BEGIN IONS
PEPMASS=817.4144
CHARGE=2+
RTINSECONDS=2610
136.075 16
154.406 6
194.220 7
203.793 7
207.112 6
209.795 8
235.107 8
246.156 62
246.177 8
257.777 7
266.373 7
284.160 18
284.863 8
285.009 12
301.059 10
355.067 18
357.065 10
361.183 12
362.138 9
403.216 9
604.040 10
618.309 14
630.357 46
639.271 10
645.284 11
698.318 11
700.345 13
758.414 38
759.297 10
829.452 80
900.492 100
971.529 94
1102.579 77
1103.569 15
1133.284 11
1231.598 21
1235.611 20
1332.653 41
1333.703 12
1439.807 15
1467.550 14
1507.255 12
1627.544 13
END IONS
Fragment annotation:
m/z 246.156: y2
m/z 284.160: b3-H2O
m/z 361.183: y3
m/z 362.138: TEM internal
m/z 403.216: b4
m/z 630.357: y6
m/z 645.284: b6-H2O
m/z 758.414: y7
m/z 829.452: y8
m/z 900.492: y9
m/z 971.529: y10
m/z 1102.579: y11
m/z 1231.598: y12
m/z 1332.653: y13
Putative peptide: STITEMAAAQGLVDAR (confidence 99%)
Modifications: none
Calculated monoisotopic mass: 1632.8141 Da
Share of listed intensity explained: 66%
Bonds covered: 10 of 15
Organism: Homo sapiens
Precursor neutral mass: 1632.814 Da

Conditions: The origin of the sample is Homo sapiens. Proteins were digested with trypsin. Fragmentation was done with HCD.